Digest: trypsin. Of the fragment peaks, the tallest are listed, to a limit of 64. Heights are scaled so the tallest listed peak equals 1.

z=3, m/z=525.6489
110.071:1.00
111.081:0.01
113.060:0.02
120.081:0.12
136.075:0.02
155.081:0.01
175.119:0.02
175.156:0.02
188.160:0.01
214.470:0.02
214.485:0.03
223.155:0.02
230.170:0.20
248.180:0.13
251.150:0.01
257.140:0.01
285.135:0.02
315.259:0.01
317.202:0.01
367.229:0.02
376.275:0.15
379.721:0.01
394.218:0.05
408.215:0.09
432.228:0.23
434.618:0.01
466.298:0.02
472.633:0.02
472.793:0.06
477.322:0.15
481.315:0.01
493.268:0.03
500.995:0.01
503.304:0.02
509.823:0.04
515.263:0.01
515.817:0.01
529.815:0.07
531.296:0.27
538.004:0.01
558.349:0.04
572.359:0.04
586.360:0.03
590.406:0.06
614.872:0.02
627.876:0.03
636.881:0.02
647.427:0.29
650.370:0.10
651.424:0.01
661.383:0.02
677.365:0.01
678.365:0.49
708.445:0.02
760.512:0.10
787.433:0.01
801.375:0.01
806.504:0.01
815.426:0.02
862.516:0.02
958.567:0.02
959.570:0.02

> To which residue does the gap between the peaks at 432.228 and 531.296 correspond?
Delta = 99.068; match: valine (V) (residue mass 99.068).

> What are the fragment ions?
376.275: y1 | 477.322: y2 | 590.406: y3 | 647.427: y4 | 760.512: y5 | 572.359: y8++ | 317.202: b1 | 432.228: b2 | 531.296: b3 | 678.365: b4 | 815.426: b5 | 408.215: b5++ | 493.268: b7++ | 503.304: a3 | 650.370: a4 | 787.433: a5 | 223.155: internal HL-CO | 251.150: internal HL | 257.140: internal FH-CO | 285.135: internal FH | 110.071: H immonium | 120.081: F immonium | 230.170: tag ion

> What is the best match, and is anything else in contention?
[TMT6plex]-SDVFHLGLTK[TMT6plex] (0.99)

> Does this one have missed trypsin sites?
None.

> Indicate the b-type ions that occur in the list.
b1, b2, b3, b4, b5 and b7.

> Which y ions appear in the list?
y1, y2, y3, y4, y5 and y8.

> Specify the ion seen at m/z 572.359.
m/z 572.359 represents y8++, namely the last 8 residues (VFHLGLTK), charge 2+.